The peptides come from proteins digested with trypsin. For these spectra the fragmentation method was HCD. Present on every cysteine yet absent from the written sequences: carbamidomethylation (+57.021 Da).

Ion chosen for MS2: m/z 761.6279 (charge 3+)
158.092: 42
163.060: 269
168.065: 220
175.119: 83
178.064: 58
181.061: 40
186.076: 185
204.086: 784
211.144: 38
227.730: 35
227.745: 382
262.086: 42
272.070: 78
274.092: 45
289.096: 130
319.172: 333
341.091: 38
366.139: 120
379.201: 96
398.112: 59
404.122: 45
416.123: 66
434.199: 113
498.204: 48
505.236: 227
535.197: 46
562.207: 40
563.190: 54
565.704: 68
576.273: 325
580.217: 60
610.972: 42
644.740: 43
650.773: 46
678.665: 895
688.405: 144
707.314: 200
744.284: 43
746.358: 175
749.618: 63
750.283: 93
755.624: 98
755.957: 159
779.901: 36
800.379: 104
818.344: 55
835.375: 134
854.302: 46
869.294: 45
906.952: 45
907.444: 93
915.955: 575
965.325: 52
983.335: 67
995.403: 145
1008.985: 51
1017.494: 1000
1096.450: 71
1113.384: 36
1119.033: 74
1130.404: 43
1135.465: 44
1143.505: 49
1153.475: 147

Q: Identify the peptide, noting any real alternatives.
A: QCSGFCENFGTCQMAADGSR (confident, 99%)

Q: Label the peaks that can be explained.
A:
* 158.092 = y1-17
* 175.119 = y1
* 272.070 = b2-17
* 289.096 = b2
* 319.172 = y3
* 404.122 = int(CEN)
* 416.123 = b4-17
* 434.199 = y4
* 498.204 = y9(2+)
* 505.236 = y5
* 562.207 = b5-18
* 563.190 = b5-17
* 576.273 = y6
* 580.217 = b5
* 650.773 = y12(2+)
* 707.314 = y7
* 755.624 = parent-18(3+)
* 755.957 = parent-17(3+)
* 818.344 = y8-17
* 835.375 = y8
* 869.294 = b7
* 965.325 = b8-18
* 983.335 = b8
* 995.403 = y9
* 1096.450 = y10
* 1113.384 = b9-17
* 1130.404 = b9
* 1135.465 = y11-18
* 1153.475 = y11

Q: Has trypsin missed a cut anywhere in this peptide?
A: No.